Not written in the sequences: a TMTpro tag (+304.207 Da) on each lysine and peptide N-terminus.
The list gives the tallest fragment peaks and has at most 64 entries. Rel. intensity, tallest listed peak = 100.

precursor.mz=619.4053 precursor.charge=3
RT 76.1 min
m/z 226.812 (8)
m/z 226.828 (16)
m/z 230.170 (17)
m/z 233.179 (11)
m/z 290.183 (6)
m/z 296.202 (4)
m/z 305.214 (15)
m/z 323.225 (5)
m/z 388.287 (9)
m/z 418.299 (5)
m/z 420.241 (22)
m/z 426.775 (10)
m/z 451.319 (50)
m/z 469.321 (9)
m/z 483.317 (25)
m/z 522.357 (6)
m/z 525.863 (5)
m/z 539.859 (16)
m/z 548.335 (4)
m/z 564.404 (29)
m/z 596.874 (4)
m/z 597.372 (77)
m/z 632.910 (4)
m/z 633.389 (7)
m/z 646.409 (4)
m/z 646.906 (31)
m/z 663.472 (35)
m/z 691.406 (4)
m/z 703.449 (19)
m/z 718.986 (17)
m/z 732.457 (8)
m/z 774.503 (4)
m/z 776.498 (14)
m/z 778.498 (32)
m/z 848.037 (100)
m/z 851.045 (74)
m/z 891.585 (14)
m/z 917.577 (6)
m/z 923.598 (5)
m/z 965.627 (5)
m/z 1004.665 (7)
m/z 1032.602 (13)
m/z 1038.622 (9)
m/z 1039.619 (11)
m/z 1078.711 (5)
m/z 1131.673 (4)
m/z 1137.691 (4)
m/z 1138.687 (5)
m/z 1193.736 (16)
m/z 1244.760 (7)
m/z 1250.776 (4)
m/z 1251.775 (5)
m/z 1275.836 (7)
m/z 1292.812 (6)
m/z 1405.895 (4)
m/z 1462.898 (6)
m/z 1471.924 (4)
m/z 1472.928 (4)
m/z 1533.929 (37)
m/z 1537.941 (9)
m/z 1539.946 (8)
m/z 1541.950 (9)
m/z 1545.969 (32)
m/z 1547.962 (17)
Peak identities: 451.319: y1 | 564.404: y2 | 663.472: y3 | 778.498: y4 | 891.585: y5 | 1004.665: y6 | 718.986: y7²⁺ | 420.241: b1 | 426.775: b2²⁺ | 965.627: b3 | 483.317: b3²⁺ | 1078.711: b4 | 539.859: b4²⁺ | 1193.736: b5 | 597.372: b5²⁺ | 1292.812: b6 | 646.906: b6²⁺ | 1405.895: b7 | 703.449: b7²⁺ | 774.503: internal-KLID | 305.214: intact tag
Ranked matches: {"DKLIDVLK": "99%"}
Mods: only the fixed ones; Mass error: -1.3 ppm; Share of listed intensity explained: 45%; Backbone bonds with an ion: 7 of 7; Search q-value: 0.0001; Protein match: Carbohydrate kinase, PfkB family (pfkB, Q6MPV6); Protein's organism: Bdellovibrio bacteriovorus; Residues whose order the peaks leave open: none

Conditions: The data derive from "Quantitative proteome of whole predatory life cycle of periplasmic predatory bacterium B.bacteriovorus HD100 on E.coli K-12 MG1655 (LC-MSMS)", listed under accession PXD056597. Sampled organism(s): Bdellovibrio bacteriovorus HD100. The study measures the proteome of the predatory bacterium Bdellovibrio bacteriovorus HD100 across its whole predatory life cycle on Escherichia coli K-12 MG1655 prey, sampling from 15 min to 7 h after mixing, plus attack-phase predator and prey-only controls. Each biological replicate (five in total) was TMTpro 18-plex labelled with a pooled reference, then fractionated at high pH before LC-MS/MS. The sample: strain: HD100 and K-12 MG1655; material: cell pellet; genotype: wild type; medium: Ca/HEPES buffer. The peptides result from digestion with trypsin. Measured on Orbitrap Fusion Lumos.